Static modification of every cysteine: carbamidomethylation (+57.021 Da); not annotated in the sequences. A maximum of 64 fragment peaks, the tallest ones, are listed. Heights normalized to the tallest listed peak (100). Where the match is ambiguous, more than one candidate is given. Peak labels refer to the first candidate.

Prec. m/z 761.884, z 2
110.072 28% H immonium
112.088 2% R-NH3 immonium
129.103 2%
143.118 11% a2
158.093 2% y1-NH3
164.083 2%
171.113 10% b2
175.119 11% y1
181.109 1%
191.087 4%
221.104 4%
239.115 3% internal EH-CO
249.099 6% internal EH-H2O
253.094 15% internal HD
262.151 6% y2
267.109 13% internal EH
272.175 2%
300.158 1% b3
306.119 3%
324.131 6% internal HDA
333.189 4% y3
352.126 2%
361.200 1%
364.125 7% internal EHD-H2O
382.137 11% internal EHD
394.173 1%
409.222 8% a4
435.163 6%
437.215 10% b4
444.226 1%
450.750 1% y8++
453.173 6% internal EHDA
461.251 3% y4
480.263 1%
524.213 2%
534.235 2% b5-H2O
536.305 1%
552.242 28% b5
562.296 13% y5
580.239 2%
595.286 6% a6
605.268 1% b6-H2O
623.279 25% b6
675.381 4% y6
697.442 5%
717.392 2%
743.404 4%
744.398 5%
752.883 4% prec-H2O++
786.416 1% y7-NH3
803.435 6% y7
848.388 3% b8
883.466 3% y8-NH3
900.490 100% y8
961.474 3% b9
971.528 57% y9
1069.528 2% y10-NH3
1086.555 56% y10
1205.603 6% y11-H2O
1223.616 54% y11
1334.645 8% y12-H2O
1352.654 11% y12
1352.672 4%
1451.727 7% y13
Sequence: AVEHDAPQITQASR - very high
Formula: C63H103N21O23; Intensity explained: 91%; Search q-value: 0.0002; From protein: asparagine synthase (glutamine-hydrolyzing) (asnO5, A0ABY3ZD70); Protein positions: 578-591; Protein's organism: Streptomyces rimosus; Residues whose order the peaks leave open: none

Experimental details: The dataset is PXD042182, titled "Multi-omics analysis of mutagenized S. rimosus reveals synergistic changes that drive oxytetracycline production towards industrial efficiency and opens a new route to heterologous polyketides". The sample analysed here came from Streptomyces rimosus subsp. rimosus. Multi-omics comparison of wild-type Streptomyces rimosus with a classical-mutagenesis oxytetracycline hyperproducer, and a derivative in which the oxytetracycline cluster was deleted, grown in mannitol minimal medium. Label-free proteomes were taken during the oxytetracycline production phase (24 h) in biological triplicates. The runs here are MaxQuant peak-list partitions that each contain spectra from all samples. The sample: material: cells. The proteins had been digested by trypsin. Instrument for these spectra: Q Exactive HF. Processing: isotope clusters collapsed and converted to charge 1; other peaks left as measured.